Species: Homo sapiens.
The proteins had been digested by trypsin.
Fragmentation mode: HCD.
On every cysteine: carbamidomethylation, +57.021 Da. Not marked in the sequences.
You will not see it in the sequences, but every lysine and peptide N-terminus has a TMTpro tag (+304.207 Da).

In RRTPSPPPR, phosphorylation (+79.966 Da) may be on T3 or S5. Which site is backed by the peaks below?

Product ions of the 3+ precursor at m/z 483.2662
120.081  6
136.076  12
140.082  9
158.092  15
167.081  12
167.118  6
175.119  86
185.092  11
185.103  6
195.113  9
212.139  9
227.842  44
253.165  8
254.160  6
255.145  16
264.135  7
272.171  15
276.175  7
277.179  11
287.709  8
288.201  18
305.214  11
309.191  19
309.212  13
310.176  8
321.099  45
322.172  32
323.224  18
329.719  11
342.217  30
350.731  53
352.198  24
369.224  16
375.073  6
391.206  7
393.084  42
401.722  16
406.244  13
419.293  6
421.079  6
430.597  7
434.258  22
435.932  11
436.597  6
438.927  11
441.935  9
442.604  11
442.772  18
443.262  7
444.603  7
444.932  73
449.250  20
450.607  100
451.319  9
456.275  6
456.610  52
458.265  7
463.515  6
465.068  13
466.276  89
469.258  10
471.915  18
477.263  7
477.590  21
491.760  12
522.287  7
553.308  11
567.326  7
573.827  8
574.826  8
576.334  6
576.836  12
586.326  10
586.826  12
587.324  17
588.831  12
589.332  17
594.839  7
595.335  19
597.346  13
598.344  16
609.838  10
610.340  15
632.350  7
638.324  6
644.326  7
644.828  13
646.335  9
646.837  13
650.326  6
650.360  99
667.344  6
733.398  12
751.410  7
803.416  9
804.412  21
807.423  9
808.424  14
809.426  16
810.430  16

The fragment evidence, y_5 at 553.308 and y_6 at 650.360, agrees with T3 but not with S5. The modified site is T3, giving RRT[Phospho]PSPPPR.

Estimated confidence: 99%
Annotation:
y_1 +R	175.119
y_2 +P	272.171
y_3 +P	369.224
y_4 +P	466.276
y_5 +S	553.308
y_6 +P	650.360
b_2(2+) +RR	309.212
b_5(2+) +T[Phospho]PS	491.760
y_1-NH3	158.092
y_2-H2O	254.160
y_2-NH3	255.145
y_3-NH3	352.198
y_4-NH3	449.250
y_6-H2O	632.350
y_7-H3PO4	733.398
b_3-H3PO4(2+)	350.731
b_3-NH3(2+)	391.206
b_5-H3PO4(2+)	442.772
precursor-H3PO4(3+)	450.607
precursor-H2O(3+)	477.263
precursor-NH3(3+)	477.590
cleaved tag	305.214